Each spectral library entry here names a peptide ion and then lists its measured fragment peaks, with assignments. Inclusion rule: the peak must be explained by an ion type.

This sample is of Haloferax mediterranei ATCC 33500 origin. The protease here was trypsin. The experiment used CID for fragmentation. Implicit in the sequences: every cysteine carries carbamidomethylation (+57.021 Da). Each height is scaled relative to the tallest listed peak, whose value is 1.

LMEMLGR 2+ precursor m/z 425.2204
(84.045 : 0.12) immonium E-H2O
(86.095 : 0.83) immonium L/I
(175.119 : 0.10) y1
(215.111 : 0.06) y2-NH3
(217.134 : 0.81) a2
(232.141 : 0.10) y2
(245.128 : 0.12) b2
(261.092 : 0.14) internal-ME
(345.227 : 0.05) y3
(368.677 : 0.13) y6²⁺
(374.173 : 0.29) b3
(476.263 : 0.35) y4
(587.292 : 0.13) y5-H2O
(605.305 : 1.00) y5
(736.345 : 0.33) y6
Probability: 0.99

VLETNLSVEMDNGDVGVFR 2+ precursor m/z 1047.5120
(175.120 : 0.25) y1
(185.162 : 0.28) a2
(228.131 : 0.21) internal-NL
(322.184 : 0.41) y2
(458.224 : 0.19) internal-LETN
(478.275 : 0.73) y4
(539.281 : 0.28) b5-H2O
(540.267 : 0.37) b5-NH3
(557.297 : 0.40) b5
(577.347 : 0.33) y5
(670.371 : 0.69) b6
(749.391 : 0.46) y7
(838.456 : 0.19) b8-H2O
(863.435 : 0.18) y8
(876.906 : 0.31) y16²⁺
(978.454 : 0.89) y9
(985.518 : 0.53) b9
(1039.004 : 0.31) precursor-NH3²⁺
(1109.502 : 0.74) y10
(1238.549 : 1.00) y11
(1337.613 : 0.44) y12
(1424.643 : 0.41) y13
(1651.754 : 0.17) y15
Probability: 0.99

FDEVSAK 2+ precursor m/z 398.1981
(72.080 : 0.38) immonium V
(84.044 : 0.07) immonium E-H2O
(120.080 : 1.00) immonium F
(147.110 : 0.08) y1
(218.148 : 0.14) y2
(235.110 : 0.15) a2
(245.075 : 0.31) internal-DE
(263.100 : 0.34) b2
(305.176 : 0.02) y3
(404.249 : 0.05) y4
(533.290 : 0.22) y5
(648.319 : 0.50) y6
Probability: 0.99